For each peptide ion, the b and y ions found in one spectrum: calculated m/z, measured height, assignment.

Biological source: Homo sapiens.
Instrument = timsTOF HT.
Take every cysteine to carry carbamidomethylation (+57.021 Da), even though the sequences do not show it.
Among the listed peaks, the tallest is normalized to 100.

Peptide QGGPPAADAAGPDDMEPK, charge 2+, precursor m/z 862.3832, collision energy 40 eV
243.109	40	b3+
437.214	76	b5+
508.251	48	b6+
619.276	84	y5+
888.377	67	y8+
959.414	100	y9+
1030.451	59	y10+
1287.552	54	y13+

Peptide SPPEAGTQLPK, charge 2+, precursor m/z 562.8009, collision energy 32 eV
244.166	100	y2+
357.250	16	y3+
482.225	15	b5+
485.308	46	y4+
586.356	13	y5+
640.294	19	b7+
643.377	43	y6+
714.414	57	y7+
768.352	12	b8+
843.457	33	y8+
881.436	17	b9+
940.510	25	y9+
1037.563	24	y10+

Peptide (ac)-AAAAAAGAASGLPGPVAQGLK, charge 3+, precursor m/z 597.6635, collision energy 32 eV
317.218	74	y3+
327.166	45	b4+
398.203	100	b5+
433.758	88	y9++
469.241	24	b6+
516.314	58	y5+
526.262	50	b7+
597.299	63	b8+
712.435	21	y7+
769.457	65	y8+
866.509	38	y9+
1123.647	22	y12+

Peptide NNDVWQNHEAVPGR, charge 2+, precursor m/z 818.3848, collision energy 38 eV
229.093	16	b2+
232.140	16	y2+
329.193	100	y3+
344.120	22	b3+
428.262	22	y4+
443.188	33	b4+
499.299	29	y5+
628.341	9	y6+
629.268	10	b5+
757.326	13	b6+
765.400	30	y7+
871.369	20	b7+
879.443	40	y8+
1007.502	18	y9+
1008.428	22	b8+
1137.471	9	b9+
1193.581	13	y10+
1208.508	7	b10+
1292.649	15	y11+
1307.576	11	b11+
1407.676	19	y12+
1461.651	9	b13+

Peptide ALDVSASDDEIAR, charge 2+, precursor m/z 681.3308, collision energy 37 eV
300.155	87	b3+
488.283	63	y4+
603.310	100	y5+
718.337	66	y6+
805.369	49	y7+
876.406	31	y8+
963.438	43	y9+
1062.506	49	y10+
1177.533	25	y11+

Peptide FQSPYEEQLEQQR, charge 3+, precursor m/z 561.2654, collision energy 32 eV
276.134	36	b2+
303.178	49	y2+
363.166	58	b3+
431.236	61	y3+
560.279	59	y4+
623.282	37	b5+
673.363	52	y5+
703.831	52	y11++
752.325	35	b6+
801.421	37	y6+
881.368	26	b7+
930.464	100	y7+
1009.426	27	b8+
1059.506	40	y8+
1122.510	42	b9+
1222.570	43	y9+

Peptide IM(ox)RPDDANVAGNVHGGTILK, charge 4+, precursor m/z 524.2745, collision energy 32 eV
260.197	100	y2+
583.338	88	y12++
588.372	39	y6+
725.430	31	y7+
744.334	40	b6+
929.415	57	b8+

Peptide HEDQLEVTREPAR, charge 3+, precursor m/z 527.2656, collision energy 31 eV
267.109	68	b2+
343.209	53	y3+
365.204	59	y6++
382.136	22	b3+
414.738	80	y7++
472.251	64	y4+
479.259	35	y8++
510.194	48	b4+
535.801	66	y9++
554.773	48	b9++
599.831	100	y10++
623.278	89	b5+
657.344	46	y11++
667.820	56	b11++
703.339	36	b12++
721.865	56	y12++
729.400	46	y6+
957.511	35	y8+